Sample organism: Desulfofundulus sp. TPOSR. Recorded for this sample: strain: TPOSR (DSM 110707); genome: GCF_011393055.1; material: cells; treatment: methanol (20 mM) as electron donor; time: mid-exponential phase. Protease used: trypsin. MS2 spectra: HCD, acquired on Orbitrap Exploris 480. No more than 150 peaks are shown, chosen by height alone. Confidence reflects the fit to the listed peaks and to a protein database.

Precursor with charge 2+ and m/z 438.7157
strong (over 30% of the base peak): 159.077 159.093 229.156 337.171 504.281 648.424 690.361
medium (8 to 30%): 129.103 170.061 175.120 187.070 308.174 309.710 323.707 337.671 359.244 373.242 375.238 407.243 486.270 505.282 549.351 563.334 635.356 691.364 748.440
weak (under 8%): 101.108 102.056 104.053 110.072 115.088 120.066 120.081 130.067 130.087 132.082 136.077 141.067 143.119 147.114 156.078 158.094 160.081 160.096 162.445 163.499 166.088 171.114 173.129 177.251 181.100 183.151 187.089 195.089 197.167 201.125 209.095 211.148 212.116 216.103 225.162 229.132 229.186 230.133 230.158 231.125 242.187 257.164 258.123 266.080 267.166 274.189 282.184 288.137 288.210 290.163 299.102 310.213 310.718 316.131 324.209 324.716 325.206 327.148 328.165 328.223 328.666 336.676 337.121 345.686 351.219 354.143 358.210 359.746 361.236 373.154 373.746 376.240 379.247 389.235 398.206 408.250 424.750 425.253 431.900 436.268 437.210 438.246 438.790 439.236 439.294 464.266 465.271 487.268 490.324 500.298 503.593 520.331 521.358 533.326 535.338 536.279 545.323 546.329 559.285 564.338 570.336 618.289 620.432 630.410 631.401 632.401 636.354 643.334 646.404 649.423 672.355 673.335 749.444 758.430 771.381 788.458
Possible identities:
* DAWETVR: fairly confident, 95%
Precursor error: +3.6 ppm
Matched intensity: 39%
Bond coverage: 5 of 6
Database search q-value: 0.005
Source protein: Aldehyde:ferredoxin oxidoreductase (SAMN02745219_01158, A0A1M6EA87)
Position in protein: 141-147
Order not shown by the fragments: D1-A2
Interpreted peaks: 102.056 is Imm-E, 158.094 is y1-NH3, 159.077 is a2, 159.093 is Imm-W, 160.081 is a2 isotope, 160.096 is Imm-W isotope, 175.120 is y1, 187.070 is b2, 257.164 is y2-NH3, 274.189 is y2, 336.676 is y5-H2O^2, 337.171 is y5-NH3^2, 337.671 is y5-NH3^2 isotope, 345.686 is y5^2, 358.210 is y3-NH3, 373.154 is b3, 375.238 is y3, 376.240 is y3 isotope, 486.270 is y4-H2O, 487.268 is y4-H2O isotope, 504.281 is y4, 505.282 is y4 isotope, 672.355 is y5-H2O, 673.335 is y5-NH3, 690.361 is y5, 691.364 is y5 isotope